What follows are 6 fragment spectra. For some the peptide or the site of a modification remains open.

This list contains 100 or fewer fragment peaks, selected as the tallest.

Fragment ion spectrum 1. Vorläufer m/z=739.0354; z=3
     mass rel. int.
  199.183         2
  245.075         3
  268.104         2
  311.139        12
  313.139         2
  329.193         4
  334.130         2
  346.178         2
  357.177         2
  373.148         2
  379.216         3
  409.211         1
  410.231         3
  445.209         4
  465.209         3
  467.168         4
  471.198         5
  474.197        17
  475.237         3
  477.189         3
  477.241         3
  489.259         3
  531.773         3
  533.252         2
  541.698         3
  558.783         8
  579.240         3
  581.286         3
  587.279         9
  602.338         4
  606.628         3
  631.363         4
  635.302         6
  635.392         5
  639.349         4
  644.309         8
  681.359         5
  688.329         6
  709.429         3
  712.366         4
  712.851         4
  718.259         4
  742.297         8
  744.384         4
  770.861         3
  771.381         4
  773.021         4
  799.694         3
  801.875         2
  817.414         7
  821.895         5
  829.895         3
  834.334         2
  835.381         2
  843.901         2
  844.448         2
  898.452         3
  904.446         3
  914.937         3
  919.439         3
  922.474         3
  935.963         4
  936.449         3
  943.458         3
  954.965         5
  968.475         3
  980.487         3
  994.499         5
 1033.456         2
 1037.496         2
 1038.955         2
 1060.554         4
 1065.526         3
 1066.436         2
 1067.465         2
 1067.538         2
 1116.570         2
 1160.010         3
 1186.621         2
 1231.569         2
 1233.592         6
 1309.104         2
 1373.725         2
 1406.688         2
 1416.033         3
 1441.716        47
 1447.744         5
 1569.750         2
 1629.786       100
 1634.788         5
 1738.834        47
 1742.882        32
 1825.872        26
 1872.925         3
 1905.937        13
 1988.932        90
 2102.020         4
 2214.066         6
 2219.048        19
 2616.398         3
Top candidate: IIYSPTVGDPIDEYTTVPGR and a sodium ion in place of a proton (+21.982 Da), position not fixed by the fragments 90%
Protein match: Collagen alpha-1(XII) chain (Col12a1, Q60847)
Ion assignments: 329.19: y3, 922.47: y8, 1037.50: y9, 770.86: y14++, 1738.83: y16, 1825.87: y17, 1988.93: y18, 2102.02: y19, 968.48: b9, 1065.53: b10, 199.18: a2

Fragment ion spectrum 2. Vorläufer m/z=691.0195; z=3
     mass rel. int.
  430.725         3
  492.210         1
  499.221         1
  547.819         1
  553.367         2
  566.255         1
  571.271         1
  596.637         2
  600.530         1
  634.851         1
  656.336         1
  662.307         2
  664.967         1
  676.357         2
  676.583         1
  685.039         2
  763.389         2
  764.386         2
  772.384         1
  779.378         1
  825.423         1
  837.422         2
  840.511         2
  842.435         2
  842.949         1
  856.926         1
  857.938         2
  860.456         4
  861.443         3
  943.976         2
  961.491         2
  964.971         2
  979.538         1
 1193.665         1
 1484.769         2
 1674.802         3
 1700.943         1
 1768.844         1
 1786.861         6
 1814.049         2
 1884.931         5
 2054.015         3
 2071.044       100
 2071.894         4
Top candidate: SVVLMSHLGRPDGIPMPDK plus a sodium ion in place of a proton (+21.982 Da), site not determined 35%
Ion assignments: 1884.93: y17, 1484.77: b14, 856.93: b16++, 1768.84: y16-NH3, 2071.04: precursor

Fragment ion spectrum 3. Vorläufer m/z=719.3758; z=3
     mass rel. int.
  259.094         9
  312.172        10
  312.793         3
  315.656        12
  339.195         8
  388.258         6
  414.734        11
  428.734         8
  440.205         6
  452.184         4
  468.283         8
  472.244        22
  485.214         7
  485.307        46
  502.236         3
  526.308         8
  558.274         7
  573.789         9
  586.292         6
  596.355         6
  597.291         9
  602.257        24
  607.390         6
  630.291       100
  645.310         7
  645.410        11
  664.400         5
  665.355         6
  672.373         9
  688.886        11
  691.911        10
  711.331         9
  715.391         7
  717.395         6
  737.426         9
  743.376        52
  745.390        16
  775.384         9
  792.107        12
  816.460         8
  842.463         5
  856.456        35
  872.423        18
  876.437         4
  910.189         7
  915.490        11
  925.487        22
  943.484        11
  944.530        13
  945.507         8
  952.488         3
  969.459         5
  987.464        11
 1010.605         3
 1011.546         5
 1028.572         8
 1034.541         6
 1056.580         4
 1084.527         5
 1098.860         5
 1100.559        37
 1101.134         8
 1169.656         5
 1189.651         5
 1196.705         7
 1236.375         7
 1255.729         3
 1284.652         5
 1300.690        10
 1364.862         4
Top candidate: M[Oxidation]IT[Dehydrated]SAAGIISLLDEEEPQLK 50% or M[Oxidation]ITS[Dehydrated]AAGIISLLDEEEPQLK 35%
Same sequence; the site is what is uncertain.
Protein match: 26S proteasome non-ATPase regulatory subunit 1 (Psmd1, Q3TXS7)
Ion assignments (top candidate): 388.26: y3, 485.31: y4, 872.42: y7, 987.46: y8, 1100.56: y9, 502.24: b5, 630.29: b7, 743.38: b8, 856.46: b9, 943.48: b10, 1056.58: b11, 1169.66: b12, 468.28: y4-NH3, 969.46: y8-H2O, 925.49: b10-H2O, 259.09: internal EE

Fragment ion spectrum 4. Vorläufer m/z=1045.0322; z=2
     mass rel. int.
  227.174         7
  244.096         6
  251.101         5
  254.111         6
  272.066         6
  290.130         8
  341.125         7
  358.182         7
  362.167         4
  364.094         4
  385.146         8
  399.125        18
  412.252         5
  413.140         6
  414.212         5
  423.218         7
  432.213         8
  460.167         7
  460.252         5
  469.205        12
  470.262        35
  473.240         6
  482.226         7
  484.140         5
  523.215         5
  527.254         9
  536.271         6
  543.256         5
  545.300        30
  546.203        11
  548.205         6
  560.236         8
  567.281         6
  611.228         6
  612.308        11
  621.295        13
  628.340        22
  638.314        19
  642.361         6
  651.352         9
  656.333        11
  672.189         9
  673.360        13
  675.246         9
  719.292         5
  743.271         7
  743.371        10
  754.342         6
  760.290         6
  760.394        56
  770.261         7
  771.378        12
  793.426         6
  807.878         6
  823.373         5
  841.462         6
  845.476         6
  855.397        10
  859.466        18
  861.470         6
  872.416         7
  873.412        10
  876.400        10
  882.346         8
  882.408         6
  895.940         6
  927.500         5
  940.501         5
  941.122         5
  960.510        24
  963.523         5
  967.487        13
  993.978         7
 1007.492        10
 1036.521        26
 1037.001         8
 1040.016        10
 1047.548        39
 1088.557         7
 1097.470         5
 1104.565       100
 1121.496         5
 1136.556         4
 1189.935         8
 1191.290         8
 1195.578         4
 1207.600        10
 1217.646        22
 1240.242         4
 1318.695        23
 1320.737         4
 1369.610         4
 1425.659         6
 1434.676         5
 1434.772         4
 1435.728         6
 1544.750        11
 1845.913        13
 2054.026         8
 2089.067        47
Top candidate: LLENWDTLGSTVSQLQER 99%
Mass error: +0.5 ppm
Bond coverage: 13 of 17
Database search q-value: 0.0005
Protein match: Apolipoprotein A-I (Apoa1, Q00623)
Peptide ends: one end was not made by the enzyme
Ion assignments: 432.21: y3, 545.30: y4, 673.36: y5, 760.39: y6, 859.47: y7, 960.51: y8, 1047.55: y9, 1104.57: y10, 1217.65: y11, 1318.70: y12, 227.17: b2, 470.26: b4, 656.33: b5, 771.38: b6, 872.42: b7, 1544.75: b14, 414.21: y3-H2O, 743.37: y6-NH3, 841.46: y7-H2O, 754.34: b6-NH3, 855.40: b7-NH3, 967.49: b8-H2O, 628.34: a5, 1036.52: precursor-NH3++, 543.26: internal LENW

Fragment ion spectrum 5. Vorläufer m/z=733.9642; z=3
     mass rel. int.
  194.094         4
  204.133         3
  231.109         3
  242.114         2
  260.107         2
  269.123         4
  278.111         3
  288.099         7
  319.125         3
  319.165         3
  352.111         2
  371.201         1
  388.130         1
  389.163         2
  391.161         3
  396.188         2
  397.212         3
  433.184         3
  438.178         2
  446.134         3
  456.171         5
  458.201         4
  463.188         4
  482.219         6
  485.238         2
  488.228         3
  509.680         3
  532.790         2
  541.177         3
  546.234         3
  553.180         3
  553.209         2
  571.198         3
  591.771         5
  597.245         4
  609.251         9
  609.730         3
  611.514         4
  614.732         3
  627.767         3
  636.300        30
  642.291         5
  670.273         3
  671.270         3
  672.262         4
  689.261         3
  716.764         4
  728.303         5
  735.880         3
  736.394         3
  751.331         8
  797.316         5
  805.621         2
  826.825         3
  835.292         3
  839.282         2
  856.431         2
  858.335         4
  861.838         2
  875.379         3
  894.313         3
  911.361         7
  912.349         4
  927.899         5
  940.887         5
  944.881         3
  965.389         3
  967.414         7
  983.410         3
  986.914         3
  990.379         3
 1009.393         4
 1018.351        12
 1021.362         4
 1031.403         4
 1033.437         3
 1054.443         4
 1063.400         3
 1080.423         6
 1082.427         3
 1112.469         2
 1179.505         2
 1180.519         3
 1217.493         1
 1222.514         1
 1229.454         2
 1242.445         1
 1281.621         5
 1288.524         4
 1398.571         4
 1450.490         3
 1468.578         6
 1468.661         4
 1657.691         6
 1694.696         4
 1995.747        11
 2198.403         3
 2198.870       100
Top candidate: HEEFEEGC[Carbamidomethyl]KAAC[Carbamidomethyl]N[Deamidated]GPYDGK as its M+1 isotope 90%
Bond coverage: 12 of 18
Protein match: Glyoxalase domain-containing protein 4 (Glod4, Q9CPV4)
Ion assignments: 204.13: y2, 319.17: y3, 482.22: y4, 636.30: y6, 751.33: y7, 911.36: y8, 671.27: y12++, 1398.57: y13, 1031.40: y18++, 672.26: b5, 858.34: b7, 1018.35: b8, 509.68: b8++, 1217.49: b10, 609.25: b10++, 1288.52: b11, 1995.75: b17, 894.31: y8-NH3, 2198.87: precursor

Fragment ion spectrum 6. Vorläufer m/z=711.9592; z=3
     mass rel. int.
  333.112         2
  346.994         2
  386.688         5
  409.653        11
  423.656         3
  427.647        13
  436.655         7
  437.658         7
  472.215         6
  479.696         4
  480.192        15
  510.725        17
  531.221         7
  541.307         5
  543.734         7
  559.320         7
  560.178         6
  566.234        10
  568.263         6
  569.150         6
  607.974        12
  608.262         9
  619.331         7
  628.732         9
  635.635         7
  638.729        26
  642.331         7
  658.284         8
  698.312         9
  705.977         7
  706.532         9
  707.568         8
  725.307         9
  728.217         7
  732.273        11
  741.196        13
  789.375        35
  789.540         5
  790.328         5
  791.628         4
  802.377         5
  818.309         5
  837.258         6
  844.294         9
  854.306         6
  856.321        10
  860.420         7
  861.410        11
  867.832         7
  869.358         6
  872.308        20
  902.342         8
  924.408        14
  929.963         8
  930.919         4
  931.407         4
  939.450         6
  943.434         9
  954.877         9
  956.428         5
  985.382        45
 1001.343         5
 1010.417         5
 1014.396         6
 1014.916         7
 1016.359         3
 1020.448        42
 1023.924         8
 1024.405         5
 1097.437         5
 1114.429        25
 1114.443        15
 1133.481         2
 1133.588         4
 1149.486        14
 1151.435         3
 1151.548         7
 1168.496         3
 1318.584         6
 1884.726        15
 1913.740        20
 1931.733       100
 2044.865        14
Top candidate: EC[Carbamidomethyl]C[Carbamidomethyl]HGDLLEC[Carbamidomethyl]ADDRAELA 90%
Mass error: -0.2 ppm
Bond coverage: 7 of 17
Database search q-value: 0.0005
Protein match: Albumin (Alb, P07724)
Peptide ends: one end was not made by the enzyme
Ion assignments: 559.32: y5, 789.38: y7, 860.42: y8, 1020.45: y9, 510.73: y9++, 1149.49: y10, 872.31: b7, 436.66: b7++, 985.38: b8, 1114.43: b9, 1931.73: b16, 541.31: y5-H2O, 427.65: b7-H2O++, 628.73: b10-H2O++, 1913.74: b16-H2O, 1014.40: b17-NH3++, 472.22: internal DRAE

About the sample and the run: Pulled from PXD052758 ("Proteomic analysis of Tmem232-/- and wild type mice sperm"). The sample under study is from Mus musculus. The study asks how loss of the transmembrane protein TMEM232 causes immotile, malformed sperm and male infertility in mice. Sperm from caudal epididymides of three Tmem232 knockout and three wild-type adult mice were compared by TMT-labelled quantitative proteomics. Protein cleavage by trypsin. Instrument | timsTOF Pro. Charge deconvolution was applied to those fragments whose charge was readable.